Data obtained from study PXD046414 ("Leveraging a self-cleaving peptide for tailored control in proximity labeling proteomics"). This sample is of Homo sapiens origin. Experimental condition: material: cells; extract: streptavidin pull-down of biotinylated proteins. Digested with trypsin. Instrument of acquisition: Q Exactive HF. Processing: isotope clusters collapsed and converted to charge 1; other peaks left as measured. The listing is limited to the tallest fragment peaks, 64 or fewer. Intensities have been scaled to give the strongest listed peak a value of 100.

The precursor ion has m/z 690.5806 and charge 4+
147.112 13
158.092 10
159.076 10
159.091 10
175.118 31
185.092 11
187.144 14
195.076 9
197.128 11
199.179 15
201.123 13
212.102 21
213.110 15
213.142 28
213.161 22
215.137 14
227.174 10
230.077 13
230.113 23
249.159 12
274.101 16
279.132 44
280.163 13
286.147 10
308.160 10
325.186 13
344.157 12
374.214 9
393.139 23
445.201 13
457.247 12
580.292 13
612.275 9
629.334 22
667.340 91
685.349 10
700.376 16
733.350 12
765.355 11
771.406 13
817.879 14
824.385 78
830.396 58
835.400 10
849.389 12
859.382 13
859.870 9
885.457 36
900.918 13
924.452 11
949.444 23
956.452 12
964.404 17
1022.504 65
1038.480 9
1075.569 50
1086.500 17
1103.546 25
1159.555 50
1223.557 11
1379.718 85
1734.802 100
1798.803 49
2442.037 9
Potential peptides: {"QTIINDYITSQQMHHNAATAM[Oxidation]AQR": "probable, 90%"}
Molecular formula: C114H183N37O39S2
Intensity explained: 50%
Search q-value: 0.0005
Protein: Nuclear receptor corepressor 2 (NCOR2, Q9Y618)
Protein's organism: Homo sapiens
Observed mass: 2758.293 Da
Order not fixed by the main ion series: Q1-T2, I3-D6, S10-M13, A17-M21, A22-Q23
Fragment annotation: 158.09 (y1-NH3), 175.12 (y1), 212.10 (b2-H2O), 230.11 (b2), 286.15 (y2-NH3), 325.19 (b3-H2O), 344.16 (SQQ internal), 374.21 (y3), 393.14 (NDY internal), 445.20 (TSQQ internal), 457.25 (y4-CH4SO), 629.33 (y6-CH4SO), 667.34 (b6-H2O), 685.35 (b6), 700.38 (y7-CH4SO), 771.41 (y8-CH4SO), 830.40 (b7-H2O), 835.40 (y8), 849.39 (y15 2+), 885.46 (y9-CH4SO), 924.45 (y17-CH4SO 2+), 949.44 (y9), 956.45 (y17 2+), 1022.50 (y10-CH4SO), 1086.50 (y10), 1223.56 (y11), 1734.80 (y16-CH4SO), 1798.80 (y16)